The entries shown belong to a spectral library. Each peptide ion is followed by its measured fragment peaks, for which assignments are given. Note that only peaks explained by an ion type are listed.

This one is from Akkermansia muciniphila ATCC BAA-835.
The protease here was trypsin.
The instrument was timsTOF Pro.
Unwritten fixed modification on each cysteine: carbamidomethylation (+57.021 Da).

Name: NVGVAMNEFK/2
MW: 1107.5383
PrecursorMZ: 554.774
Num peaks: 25
214.119 9 b2
246.091 1 int. MN
254.114 2 b3-NH3
271.141 7 b3
294.180 2 y2
342.210 2 a4
370.209 3 b4
375.132 2 int. MNE
391.163 1 int. NEF
405.211 2 y3-H2O
423.221 3 y3
441.244 2 b5
446.166 3 int. AMNE
497.752 1 y9 2+
519.255 1 y4-H2O
520.236 1 y4-NH3
537.265 7 y4
650.293 1 y5-H2O
668.303 16 y5
739.340 49 y6
797.354 1 b8-H2O
838.410 14 y7
877.415 4 y8-H2O
895.430 100 y8
994.495 1 y9
Probability: 99%

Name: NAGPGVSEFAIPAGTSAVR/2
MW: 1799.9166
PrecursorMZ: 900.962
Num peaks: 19
479.219 4 b6-NH3
496.248 6 b6
566.253 2 b7-NH3
583.281 2 b7
661.365 2 y7
695.289 1 b8-NH3
758.411 37 y8
779.915 2 y16 2+
843.945 3 y18 2+
859.395 2 b9
871.496 3 y9
913.405 2 b10-NH3
942.538 2 y10
1026.477 2 b11-NH3
1043.503 7 b11
1089.605 1 y11
1305.664 1 y13
1615.838 11 y17
1800.916 100 p
Probability: 99%

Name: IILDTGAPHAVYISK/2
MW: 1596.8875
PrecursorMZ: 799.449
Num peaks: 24
227.173 2 b2
234.146 2 y2
330.163 1 int. LDT
340.260 1 b3
347.231 2 y3
443.250 1 int. ILDT
455.290 2 b4
510.289 7 y4
556.333 3 b5
609.354 3 y5
613.355 2 b6
666.382 1 b7-H2O
680.401 2 y6
684.387 4 b7
817.454 2 y7
914.504 9 y8
1042.565 1 y10
1088.605 2 b11
1143.617 11 y11
1258.631 7 y12
1371.723 23 y13
1451.787 1 b14
1484.804 6 y14
1597.893 100 p
Probability: 99%

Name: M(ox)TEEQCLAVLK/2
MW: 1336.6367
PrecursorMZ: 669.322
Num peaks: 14
260.200 3 y2
359.260 4 y3
378.133 8 b3
430.305 8 y4
479.176 3 a4
507.176 5 b4
660.316 31 p-H2O 2+
703.418 18 y6
795.254 5 b6
831.470 10 y7
960.501 6 y8
979.384 4 b8
1089.556 7 y9
1337.643 100 p
Probability: 99%

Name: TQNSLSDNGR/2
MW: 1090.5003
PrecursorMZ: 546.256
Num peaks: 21
230.114 13 b2
315.167 6 int. NSL
327.128 4 b3-NH3
346.184 22 y3
413.179 5 b4-H2O
414.155 3 b4-NH3
431.185 21 b4
461.208 14 y4
487.227 17 y9-NH3 2+
495.731 3 y9 2+
530.230 7 y5-H2O
537.246 40 p-H2O 2+
548.241 79 y5
661.326 42 y6
730.340 12 y7-H2O
746.330 3 b7
748.349 42 y7
845.374 9 y8-NH3
862.401 100 y8
973.428 6 y9-NH3
1091.506 49 p
Probability: 99%